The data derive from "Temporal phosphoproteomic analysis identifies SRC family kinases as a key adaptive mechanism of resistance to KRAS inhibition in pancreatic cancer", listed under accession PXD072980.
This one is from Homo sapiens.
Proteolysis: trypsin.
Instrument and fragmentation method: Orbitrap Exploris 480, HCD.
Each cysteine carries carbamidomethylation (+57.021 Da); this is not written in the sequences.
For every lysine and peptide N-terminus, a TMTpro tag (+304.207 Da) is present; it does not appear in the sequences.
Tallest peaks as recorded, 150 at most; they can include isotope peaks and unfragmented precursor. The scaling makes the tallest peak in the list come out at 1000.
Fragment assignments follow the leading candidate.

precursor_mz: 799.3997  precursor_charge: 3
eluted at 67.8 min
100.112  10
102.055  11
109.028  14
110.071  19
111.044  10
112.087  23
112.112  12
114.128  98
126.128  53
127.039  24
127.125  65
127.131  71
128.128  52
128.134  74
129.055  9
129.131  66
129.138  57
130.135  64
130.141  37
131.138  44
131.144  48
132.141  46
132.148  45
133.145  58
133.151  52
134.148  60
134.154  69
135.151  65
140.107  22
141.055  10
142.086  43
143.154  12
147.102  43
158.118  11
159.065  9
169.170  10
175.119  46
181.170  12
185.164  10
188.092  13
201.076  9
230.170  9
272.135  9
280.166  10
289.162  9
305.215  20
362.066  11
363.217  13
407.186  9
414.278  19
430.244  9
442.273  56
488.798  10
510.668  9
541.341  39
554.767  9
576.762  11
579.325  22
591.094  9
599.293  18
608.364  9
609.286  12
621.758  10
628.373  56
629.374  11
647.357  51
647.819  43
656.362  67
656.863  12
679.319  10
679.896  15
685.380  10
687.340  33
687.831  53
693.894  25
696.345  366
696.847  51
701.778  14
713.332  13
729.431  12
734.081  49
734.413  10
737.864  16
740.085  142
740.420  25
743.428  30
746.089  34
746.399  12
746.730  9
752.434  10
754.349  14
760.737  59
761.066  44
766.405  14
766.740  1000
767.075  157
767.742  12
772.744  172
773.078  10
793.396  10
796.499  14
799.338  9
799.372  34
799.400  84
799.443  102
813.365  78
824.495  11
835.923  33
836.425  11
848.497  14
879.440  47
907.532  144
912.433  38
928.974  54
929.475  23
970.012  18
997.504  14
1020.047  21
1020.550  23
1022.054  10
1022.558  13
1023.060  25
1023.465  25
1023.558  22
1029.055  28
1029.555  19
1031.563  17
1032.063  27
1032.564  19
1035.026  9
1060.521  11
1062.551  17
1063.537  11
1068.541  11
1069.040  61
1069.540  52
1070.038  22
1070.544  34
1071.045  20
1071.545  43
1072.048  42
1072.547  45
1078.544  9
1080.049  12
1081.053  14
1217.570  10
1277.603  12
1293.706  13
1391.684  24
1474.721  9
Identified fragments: immonium E = 102.055 | immonium H = 110.071 | immonium R-NH3 = 112.087 | reporter ion = 126.128 | reporter ion = 127.125 | reporter ion = 127.131 | reporter ion = 128.128 | reporter ion = 128.134 | reporter ion = 129.131 | reporter ion = 129.138 | reporter ion = 130.135 | reporter ion = 130.141 | reporter ion = 131.138 | reporter ion = 131.144 | reporter ion = 132.141 | reporter ion = 132.148 | reporter ion = 133.145 | reporter ion = 133.151 | reporter ion = 134.148 | reporter ion = 134.154 | reporter ion = 135.151 | y1 = 175.119 | y2-NH3 = 272.135 | y2 = 289.162 | cleaved tag = 305.215 | b4^2 = 363.217 | y6^2 = 407.186 | a1 = 414.278 | b1 = 442.273 | b2 = 541.341 | int(PPREV) = 579.325 | y9^2 = 599.293 | b3 = 628.373 | b3 isotope = 629.374 | y10^2 = 647.819 | y11-H2O^2 = 687.340 | y11-NH3^2 = 687.831 | b10-H3PO4^2 = 693.894 | y11^2 = 696.345 | y11^2 isotope = 696.847 | y12-H3PO4^2 = 737.864 | b11-H3PO4^2 = 743.428 | precursor-H3PO4^3 = 766.740 | precursor-H3PO4^3 isotope = 767.075 | precursor-H2O^3 = 793.396 | a5 = 796.499 | precursor^3 = 799.400 | y6 = 813.365 | b5 = 824.495 | y14-H3PO4^2 = 835.923 | y14-H3PO4^2 isotope = 836.425 | b13-H3PO4^2 = 848.497 | y15-H3PO4^2 = 879.440 | b6-H3PO4 = 907.532 | y7 = 912.433 | y16-H3PO4^2 = 928.974 | y16-H3PO4^2 isotope = 929.475 | b14-H3PO4^2 = 970.012 | y8-H2O = 1023.465 | b16-H3PO4^2 = 1062.551 | y10-NH3 = 1277.603 | y11 = 1391.684 | y12-H3PO4 = 1474.721
Ranking:
#1 HVSPVT(ph)PPREVPIY(ph)ANR	99%
Elemental formula: C95[13C]7H165N27[15N]2O33P2; Calculated monoisotopic mass: 2395.1775 Da; Error: -0.1 ppm; Intensity explained: 64%; Cleavages seen: 12 of 16; Protein match: Disintegrin and metalloproteinase domain-containing protein 9 (ADAM9, Q13443); Residues: 756-772; Neutral mass: 2395.177 Da; Order not fixed by the main ion series: R9-E10, P12-A15